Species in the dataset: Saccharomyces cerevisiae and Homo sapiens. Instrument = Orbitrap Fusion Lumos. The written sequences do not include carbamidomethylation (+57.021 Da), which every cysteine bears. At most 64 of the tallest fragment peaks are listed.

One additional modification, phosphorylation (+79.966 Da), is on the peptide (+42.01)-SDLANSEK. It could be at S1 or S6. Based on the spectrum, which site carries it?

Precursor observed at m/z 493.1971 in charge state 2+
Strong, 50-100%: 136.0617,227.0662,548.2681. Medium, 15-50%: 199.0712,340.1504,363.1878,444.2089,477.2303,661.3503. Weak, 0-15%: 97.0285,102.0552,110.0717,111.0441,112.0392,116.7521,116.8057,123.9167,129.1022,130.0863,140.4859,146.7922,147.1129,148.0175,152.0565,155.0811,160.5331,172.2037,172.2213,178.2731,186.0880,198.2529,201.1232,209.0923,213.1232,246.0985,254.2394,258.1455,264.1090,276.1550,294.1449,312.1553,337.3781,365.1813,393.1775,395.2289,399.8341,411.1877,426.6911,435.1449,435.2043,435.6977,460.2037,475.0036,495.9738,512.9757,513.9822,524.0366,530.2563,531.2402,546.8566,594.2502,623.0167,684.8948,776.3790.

The site of modification is S1; the peptide is (+42.01)-S(+79.97)DLANSEK. y4 at 477.2303, y5 at 548.2681 and y6 at 661.3503: consistent with S1, not with S6.

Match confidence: near certain, 99%
Matched peaks: imm E at 102.06 | y1-H2O at 129.10 | y1-NH3 at 130.09 | y1 at 147.11 | AN internal at 186.09 | b2-H3PO4 at 227.07 | y2-H2O at 258.15 | y2 at 276.16 | b3-H3PO4 at 340.15 | y3 at 363.19 | b4-H3PO4 at 411.19 | precursor-H3PO4++ at 444.21 | y4-NH3 at 460.20 | y4 at 477.23 | y5-H2O at 530.26 | y5-NH3 at 531.24 | y5 at 548.27 | y6 at 661.35 | y7 at 776.38